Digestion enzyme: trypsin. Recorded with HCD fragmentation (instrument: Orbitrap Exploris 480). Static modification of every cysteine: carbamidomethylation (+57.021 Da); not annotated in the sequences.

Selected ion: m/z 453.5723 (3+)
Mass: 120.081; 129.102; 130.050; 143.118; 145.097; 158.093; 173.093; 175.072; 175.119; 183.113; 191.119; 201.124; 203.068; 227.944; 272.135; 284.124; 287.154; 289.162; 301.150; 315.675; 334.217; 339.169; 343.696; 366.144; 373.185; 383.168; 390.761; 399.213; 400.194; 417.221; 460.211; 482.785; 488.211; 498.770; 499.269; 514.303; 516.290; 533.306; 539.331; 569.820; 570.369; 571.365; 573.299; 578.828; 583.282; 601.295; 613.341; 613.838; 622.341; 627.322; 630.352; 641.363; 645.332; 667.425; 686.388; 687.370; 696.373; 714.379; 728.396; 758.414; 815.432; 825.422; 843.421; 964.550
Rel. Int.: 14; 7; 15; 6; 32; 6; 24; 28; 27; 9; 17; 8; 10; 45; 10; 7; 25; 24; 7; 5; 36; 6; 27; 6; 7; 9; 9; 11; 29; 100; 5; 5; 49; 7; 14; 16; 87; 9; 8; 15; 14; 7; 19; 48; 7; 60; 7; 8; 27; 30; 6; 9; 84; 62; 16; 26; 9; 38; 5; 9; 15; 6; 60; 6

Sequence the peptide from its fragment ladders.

The precursor appears at m/z 453.5723 with charge 3+; its neutral mass is 1357.695 Da.

y ions, from the C-terminus, starting at water plus a proton (19.018):
y1 175.119: +156.101 = R
y2 289.162: +114.043 = N
y3 417.221: +128.059 = Q
y4 516.290: +99.069 = V
y5 645.332: +129.042 = E
y6 758.414: +113.082 = L/I
Step from the final y ion to the whole peptide (MH+): 600.29 = unidentified residues

Here is the b series, read from the N-terminus and starting from a proton (1.007):
b2 203.068: +202.061 = possibly A + M, or D + S (order not shown)
b4 488.211: +285.143 = possibly E + R, or V + W (order not shown)
b5 601.295: +113.084 = L/I
b6 714.379: +113.084 = L/I
b7 843.421: +129.042 = E

These steps get as far as [202.061][285.143]LLEVQNR, leaving the gaps open. Read L as L or I.

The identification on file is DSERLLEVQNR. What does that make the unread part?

202.061 Da is DS, whose residues add up to 202.059.
285.143 Da is ER, whose residues add up to 285.144.
Whole peptide: calculated 1357.695 Da, measured 1357.695.

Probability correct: 0.99
Explained peaks:
158.093 y1-NH3
175.072 a2
175.119 y1
203.068 b2
272.135 y2-NH3
289.162 y2
301.150 b5^2+
373.185 int(SER)
399.213 y3-H2O
400.194 y3-NH3
417.221 y3
488.211 b4
514.303 y8^2+
516.290 y4
569.820 y9-H2O^2+
573.299 a5
578.828 y9^2+
583.282 b5-H2O
601.295 b5
613.341 y10-H2O^2+
613.838 y10-H2O^2+ 13C
622.341 y10^2+
627.322 y5-H2O
645.332 y5
686.388 a6
696.373 b6-H2O
714.379 b6
758.414 y6
815.432 a7
843.421 b7